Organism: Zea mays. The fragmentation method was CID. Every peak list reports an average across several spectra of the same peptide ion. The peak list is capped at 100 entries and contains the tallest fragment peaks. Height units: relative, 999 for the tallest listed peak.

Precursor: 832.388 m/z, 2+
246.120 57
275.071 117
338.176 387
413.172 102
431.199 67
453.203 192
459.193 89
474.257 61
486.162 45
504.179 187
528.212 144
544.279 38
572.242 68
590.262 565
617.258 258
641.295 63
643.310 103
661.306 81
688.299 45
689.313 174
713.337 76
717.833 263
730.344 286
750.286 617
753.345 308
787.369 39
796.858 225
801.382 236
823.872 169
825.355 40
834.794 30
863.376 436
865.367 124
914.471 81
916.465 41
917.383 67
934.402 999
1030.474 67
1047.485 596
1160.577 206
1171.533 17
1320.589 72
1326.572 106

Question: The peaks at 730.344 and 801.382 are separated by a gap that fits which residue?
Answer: The gap is 71.038, which matches alanine (A), residue mass 71.037.

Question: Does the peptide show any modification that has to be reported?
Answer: Yes. To report: carbamidomethylation on C6 and carbamidomethylation on C11.

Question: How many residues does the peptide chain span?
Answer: 15 residues in total.

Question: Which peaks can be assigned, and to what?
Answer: 338.176 = y2, 453.203 = y3, 459.193 = y7-NH3^2+, 486.162 = b6-H2O, 504.179 = b6, 572.242 = y4-H2O, 590.262 = y4, 617.258 = b7, 689.313 = y11^2+, 717.833 = y12^2+, 730.344 = b8, 750.286 = y5, 753.345 = y13^2+, 796.858 = y14^2+, 801.382 = b9, 823.872 = p-NH3^2+, 863.376 = y6, 914.471 = b10, 917.383 = y7-NH3, 934.402 = y7, 1030.474 = y8-NH3, 1047.485 = y8, 1160.577 = y9, 1320.589 = y10, 1326.572 = b13

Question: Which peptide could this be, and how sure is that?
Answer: ASAGGC(cam)LLALC(cam)HDYR, probability 99%